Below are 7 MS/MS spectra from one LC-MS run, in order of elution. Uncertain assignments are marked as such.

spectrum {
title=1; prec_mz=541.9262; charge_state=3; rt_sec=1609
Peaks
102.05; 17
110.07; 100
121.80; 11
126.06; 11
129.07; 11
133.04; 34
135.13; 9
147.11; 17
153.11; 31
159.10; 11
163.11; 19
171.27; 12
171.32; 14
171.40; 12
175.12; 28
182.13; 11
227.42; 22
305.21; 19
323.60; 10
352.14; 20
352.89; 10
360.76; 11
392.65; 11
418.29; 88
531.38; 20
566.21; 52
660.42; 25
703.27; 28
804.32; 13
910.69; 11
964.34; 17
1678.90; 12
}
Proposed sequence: [iTRAQ8plex]-IIEC[Carbamidomethyl]THC[Propionamide]GC[Carbamidomethyl]R
Match probability: 75%
Competing matches: -
Peak identities:
- 110.07: imm. H
- 418.29: b1
- 566.21: y4
- 133.04: imm. C(cam)
- 703.27: y5
- 175.12: y1
- 660.42: b3
- 531.38: b2
- 352.14: y5 2+
- 964.34: y7
- 102.05: imm. E
- 804.32: y6

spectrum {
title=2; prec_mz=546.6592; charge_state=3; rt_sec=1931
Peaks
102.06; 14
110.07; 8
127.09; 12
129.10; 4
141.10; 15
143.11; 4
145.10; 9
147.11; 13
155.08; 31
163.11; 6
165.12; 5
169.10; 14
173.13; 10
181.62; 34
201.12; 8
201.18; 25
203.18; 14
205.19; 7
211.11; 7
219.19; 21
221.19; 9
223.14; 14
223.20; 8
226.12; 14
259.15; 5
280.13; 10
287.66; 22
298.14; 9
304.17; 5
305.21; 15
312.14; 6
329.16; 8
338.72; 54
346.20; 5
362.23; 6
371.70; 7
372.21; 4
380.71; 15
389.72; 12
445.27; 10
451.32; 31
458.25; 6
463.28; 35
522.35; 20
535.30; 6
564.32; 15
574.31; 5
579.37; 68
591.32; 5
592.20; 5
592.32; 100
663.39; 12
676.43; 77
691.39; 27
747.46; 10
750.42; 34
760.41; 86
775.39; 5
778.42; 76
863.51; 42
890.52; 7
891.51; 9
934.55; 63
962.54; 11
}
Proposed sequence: unidentified

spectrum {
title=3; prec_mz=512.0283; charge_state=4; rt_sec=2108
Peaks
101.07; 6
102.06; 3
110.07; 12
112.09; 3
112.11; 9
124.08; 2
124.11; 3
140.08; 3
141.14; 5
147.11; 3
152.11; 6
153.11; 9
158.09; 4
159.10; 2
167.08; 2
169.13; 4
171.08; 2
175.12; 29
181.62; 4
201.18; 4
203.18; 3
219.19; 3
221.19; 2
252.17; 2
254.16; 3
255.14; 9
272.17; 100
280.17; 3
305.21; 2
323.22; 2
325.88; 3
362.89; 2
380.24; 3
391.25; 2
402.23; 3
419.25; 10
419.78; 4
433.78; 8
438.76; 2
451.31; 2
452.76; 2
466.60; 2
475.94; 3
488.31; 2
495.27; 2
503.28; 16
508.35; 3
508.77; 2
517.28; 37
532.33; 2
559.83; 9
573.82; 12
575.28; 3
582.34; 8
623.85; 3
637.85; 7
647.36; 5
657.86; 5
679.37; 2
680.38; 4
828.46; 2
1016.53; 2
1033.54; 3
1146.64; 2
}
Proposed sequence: [iTRAQ8plex]-NIDRTELQT[Dehydrated]ITSDPR
Match probability: 90%
Competing matches: -
Theoretical neutral mass: 2044.0856 Da | Precursor mass error: -0.7 ppm | Intensity explained: 60%
Peak identities:
- 272.17: y2
- 517.28: b6 2+
- 175.12: y1
- 573.82: b7 2+
- 419.25: b1
- 255.14: y2-NH3
- 637.85: b8 2+
- 101.07: imm. Q
- 647.36: b3
- 158.09: y1-NH3
- 402.23: b4 2+
- 1033.54: b6
- 575.28: y5
- 112.09: imm. R-NH3
- 102.06: imm. E
- 254.16: y2-H2O
- 508.77: b6-NH3 2+
- 391.25: a1
- 1146.64: b7
- 452.76: b5 2+
- 1016.53: b6-NH3
- 532.33: b2
- 679.37: b9 2+

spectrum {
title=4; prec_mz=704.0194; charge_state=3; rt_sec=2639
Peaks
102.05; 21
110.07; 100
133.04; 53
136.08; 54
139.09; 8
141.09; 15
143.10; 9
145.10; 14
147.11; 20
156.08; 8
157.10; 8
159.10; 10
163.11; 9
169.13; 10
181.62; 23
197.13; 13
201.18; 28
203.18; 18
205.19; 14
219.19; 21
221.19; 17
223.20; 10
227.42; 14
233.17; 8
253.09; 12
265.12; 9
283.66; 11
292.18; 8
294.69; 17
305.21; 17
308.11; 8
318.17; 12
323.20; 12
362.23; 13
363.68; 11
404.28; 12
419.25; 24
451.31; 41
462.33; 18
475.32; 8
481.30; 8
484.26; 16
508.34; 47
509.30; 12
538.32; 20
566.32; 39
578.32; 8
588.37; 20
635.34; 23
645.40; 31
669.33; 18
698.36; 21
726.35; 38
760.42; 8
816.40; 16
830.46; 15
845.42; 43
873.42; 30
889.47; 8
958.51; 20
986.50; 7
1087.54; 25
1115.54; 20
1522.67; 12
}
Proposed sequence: no peptide assigned

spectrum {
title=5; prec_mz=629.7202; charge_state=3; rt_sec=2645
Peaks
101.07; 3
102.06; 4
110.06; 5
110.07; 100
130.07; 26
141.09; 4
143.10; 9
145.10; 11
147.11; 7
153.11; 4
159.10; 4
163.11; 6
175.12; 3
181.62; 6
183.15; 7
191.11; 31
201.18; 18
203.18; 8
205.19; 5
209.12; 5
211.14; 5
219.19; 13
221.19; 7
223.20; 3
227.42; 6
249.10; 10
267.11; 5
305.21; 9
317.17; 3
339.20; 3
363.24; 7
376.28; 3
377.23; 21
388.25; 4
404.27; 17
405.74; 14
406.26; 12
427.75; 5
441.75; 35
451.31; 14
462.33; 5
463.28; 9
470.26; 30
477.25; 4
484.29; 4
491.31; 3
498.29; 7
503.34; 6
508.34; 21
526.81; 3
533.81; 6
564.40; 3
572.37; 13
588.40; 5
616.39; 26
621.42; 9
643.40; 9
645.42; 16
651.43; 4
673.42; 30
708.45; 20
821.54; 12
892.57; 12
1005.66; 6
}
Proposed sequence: unknown

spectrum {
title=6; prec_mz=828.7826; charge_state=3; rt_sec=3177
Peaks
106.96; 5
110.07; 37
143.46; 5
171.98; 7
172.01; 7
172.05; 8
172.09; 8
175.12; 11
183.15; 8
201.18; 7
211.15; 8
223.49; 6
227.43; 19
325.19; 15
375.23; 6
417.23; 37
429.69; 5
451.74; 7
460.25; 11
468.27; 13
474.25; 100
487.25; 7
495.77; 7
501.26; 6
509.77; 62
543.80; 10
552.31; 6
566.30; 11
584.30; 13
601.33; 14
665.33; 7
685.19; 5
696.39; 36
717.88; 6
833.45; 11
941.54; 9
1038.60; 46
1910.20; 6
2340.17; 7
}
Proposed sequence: [iTRAQ8plex]-YLDHNALESVPLNLPESLR
Match probability: 99%
Competing matches: -
Theoretical neutral mass: 2483.3327 Da | Precursor mass error: -2.7 ppm | Intensity explained: 74% | Species: Capra hircus | Termini: one end was not made by the enzyme
Peak identities:
- 474.25: b5 2+
- 509.77: b6 2+
- 1038.60: y9
- 110.07: imm. H
- 417.23: b4 2+
- 696.39: b3
- 325.19: int(PLN)
- 601.33: y5
- 468.27: b1
- 584.30: y5-NH3
- 566.30: b7 2+
- 175.12: y1
- 833.45: b4
- 941.54: y8
- 211.15: int(PL)
- 183.15: int(PL-CO)
- 487.25: y4-NH3
- 375.23: y3

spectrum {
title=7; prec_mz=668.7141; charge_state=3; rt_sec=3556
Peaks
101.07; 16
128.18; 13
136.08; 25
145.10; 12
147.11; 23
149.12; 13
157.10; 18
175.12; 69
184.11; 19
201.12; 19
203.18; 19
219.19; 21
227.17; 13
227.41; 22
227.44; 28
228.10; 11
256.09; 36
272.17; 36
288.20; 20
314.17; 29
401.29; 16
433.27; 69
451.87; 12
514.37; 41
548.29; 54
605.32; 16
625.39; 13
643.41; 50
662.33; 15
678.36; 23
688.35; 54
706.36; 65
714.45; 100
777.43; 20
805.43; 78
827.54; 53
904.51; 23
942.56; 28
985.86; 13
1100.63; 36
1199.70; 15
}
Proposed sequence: [iTRAQ8plex]-QN[Deamidated]GTVVGTDIAELLLR
Match probability: 99%
Competing matches: -
Theoretical neutral mass: 2003.1206 Da | Precursor mass error: -0.1 ppm | Intensity explained: 72%
Peak identities:
- 714.45: y6
- 805.43: b5
- 175.12: y1
- 433.27: b1
- 706.36: b4
- 688.35: b4-H2O
- 548.29: b2
- 827.54: y7
- 643.41: y5
- 514.37: y4
- 1100.63: y10
- 314.17: int(IAE)
- 942.56: y8
- 904.51: b6
- 288.20: y2
- 777.43: y15-H2O 2+
- 201.12: int(TV)
- 157.10: int(VG)
- 605.32: b3
- 101.07: imm. Q
- 401.29: y3
- 1199.70: y11
- 625.39: y5-H2O

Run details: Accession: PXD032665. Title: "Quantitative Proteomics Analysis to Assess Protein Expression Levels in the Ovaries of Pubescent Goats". Derived from Capra hircus. Ovarian proteins extracted, trypsin digested, iTRAQ labelled and pooled; Easy-nLC 1200 C18 nano-LC (60 min gradient) coupled to Orbitrap Exploris 480, nano-ESI positive, data-dependent acquisition with HCD. Sample details: strain: Anhui white goat; material: ovary; itraq mix: prepubertal and pubertal ovaries. The digesting enzyme was trypsin.